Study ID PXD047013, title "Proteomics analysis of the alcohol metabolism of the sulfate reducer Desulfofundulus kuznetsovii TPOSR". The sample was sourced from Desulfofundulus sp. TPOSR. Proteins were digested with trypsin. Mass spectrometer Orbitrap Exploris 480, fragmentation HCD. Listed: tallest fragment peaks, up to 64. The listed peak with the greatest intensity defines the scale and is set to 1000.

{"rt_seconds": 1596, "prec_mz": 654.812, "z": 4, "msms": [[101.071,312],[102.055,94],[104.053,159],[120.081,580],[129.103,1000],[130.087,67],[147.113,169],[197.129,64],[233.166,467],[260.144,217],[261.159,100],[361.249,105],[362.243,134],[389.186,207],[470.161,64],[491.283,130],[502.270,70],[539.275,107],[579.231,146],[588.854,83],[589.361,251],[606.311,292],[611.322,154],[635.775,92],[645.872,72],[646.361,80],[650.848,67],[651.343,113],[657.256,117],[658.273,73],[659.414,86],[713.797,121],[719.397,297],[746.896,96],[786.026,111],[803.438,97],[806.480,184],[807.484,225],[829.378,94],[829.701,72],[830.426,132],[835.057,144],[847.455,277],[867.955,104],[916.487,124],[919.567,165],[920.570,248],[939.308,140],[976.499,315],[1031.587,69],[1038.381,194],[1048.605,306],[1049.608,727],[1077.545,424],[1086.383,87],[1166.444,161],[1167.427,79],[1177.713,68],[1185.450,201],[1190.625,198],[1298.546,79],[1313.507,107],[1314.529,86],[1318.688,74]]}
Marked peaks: no assignments
Best hit: no reliable match
Precursor neutral mass: 2615.219 Da